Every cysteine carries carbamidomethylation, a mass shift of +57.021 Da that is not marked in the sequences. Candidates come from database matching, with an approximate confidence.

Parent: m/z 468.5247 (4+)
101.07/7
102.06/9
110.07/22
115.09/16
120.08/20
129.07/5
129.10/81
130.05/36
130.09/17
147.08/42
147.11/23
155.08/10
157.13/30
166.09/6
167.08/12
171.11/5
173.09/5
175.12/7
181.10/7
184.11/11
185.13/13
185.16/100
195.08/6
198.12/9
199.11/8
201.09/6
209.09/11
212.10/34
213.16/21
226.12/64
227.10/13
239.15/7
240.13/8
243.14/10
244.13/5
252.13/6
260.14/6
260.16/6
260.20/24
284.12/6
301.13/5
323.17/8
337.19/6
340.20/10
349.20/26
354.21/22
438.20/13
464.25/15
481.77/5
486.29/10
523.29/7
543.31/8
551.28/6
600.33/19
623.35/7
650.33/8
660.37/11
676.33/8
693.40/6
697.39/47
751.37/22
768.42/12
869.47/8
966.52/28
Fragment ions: 147.11 y1 | 260.20 y2 | 486.29 y4 | 543.31 y5 | 600.33 y6 | 697.39 y7 | 349.20 y7(2+) | 768.42 y8 | 869.47 y9 | 966.52 y10 | 660.37 y13(2+) | 213.16 b2 | 693.40 b14(2+) | 129.10 y1-18 | 130.09 y1-17 | 185.16 a2 | 212.10 int PGG | 226.12 int APG | 284.12 int GPE | 340.20 int PNK | 354.21 int KPQ | 438.20 int PGGPE | 551.28 int PGGPEL | 623.35 int PQKPTA | 101.07 immonium Q | 102.06 immonium E
Match: VLPNKPQKPTAPGGPELK
Certainty: 99%
Runners-up: none in contention
Modifications: none | Calculated mass: 1870.0676 Da | Precursor mass error: +1.1 ppm | Bonds covered: 11 of 17 | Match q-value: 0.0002 | Precursor neutral mass: 1870.070 Da | Stretches of unproven order: V1-L2, P3-K5, P6-K8, P15-E16

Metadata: Organism: Synechococcus elongatus PCC 7942 = FACHB-805. Recorded for this sample: strain: PCC 7942; material: isolated thylakoid membranes; genotype: wild type; medium: BG11; treatment: growth light (40 µmol photons m-2 s-1); time: 14 days. Cleavage enzyme: trypsin. Mass spectrometer: Q Exactive.